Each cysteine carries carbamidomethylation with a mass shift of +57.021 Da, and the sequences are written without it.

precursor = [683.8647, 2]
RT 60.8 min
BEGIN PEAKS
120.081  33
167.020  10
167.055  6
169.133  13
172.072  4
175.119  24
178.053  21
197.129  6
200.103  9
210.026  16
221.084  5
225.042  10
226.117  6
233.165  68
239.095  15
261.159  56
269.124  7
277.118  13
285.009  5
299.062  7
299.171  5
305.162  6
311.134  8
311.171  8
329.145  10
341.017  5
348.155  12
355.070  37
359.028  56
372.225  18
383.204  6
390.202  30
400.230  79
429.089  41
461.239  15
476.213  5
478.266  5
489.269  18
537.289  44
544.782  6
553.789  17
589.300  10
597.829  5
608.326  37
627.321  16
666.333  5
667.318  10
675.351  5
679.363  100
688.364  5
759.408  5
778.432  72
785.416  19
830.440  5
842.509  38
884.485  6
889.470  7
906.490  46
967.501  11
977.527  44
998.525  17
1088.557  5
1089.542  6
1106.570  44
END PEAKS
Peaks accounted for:
- y1 +R, 175.12
- y3 +PQ, 400.23
- y4 +H, 537.29
- y5 +A, 608.33
- y6 +A, 679.36
- y7 +V, 778.43
- y8 +Q, 906.49
- y9 +A, 977.53
- y9²⁺, 489.27
- y10 +E, 1106.57
- y10²⁺, 553.79
- y11²⁺ +F, 627.32
- b2 +LF, 261.16
- b3 +E, 390.20
- b4 +A, 461.24
- b5 +Q, 589.30
- b6 +V, 688.36
- b7 +A, 759.41
- b8 +A, 830.44
- b9 +H, 967.50
- y3-NH3, 383.20
- y8-NH3, 889.47
- y10-H2O, 1088.56
- y10-NH3, 1089.54
- y10-H2O²⁺, 544.78
- a2, 233.17
- prec-NH3²⁺, 675.35
- internal AQ, 200.10
- internal PQ, 226.12
- internal FE, 277.12
- internal AQV, 299.17
- internal EAQ-H2O, 311.13
- internal EAQ, 329.15
- internal FEA, 348.16
- internal FEAQ, 476.21
- imm F, 120.08
Proposed sequence: LFEAQVAAHPQR
P(correct): 99%
Other candidates: -
Matched intensity: 69% | Protein's organism: Pseudomonas aeruginosa

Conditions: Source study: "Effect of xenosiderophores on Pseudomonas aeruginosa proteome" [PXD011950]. The material is from Pseudomonas aeruginosa PAO1. Experimental condition: strain: PAO1; material: cell lysate; medium: iron-starvation medium. Digestion: trypsin. Mass spectrometer: Q Exactive.